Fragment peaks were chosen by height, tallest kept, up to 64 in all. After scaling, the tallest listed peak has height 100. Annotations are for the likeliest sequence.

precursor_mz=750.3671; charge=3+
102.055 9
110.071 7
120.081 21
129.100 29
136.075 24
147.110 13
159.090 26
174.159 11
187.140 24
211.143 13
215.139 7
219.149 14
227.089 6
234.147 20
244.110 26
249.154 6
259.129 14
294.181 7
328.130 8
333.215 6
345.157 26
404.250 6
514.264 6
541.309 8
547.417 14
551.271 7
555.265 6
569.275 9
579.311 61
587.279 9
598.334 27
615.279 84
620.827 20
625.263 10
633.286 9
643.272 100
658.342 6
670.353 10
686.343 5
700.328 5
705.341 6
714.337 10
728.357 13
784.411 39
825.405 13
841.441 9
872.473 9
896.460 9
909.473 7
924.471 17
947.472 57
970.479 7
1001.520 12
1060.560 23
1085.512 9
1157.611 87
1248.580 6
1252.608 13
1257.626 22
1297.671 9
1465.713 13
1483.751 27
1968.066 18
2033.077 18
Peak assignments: 102.055 (E immonium), 110.071 (H immonium), 136.075 (Y immonium), 147.110 (y1), 259.129 (b5++), 514.264 (y4), 728.357 (y6), 841.441 (y7), 872.473 (b8), 970.479 (y8), 1001.520 (b9), 1085.512 (y9), 1248.580 (y10)
Proposed sequence: KGTETLIEEYDELVDHTEK
Estimated probability: 90%
Competing matches: none found
PTMs: none
Molecular formula: C97H153N23O38
Precursor mass error: +2.1 ppm
Share of listed intensity explained: 12%
Backbone bonds with an ion: 9 of 18
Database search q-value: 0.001
Measured neutral mass: 2248.079 Da
Residues whose order the peaks leave open: K1-T5, L6-E8, V14-D15, H16-E18

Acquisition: Protein cleavage by trypsin.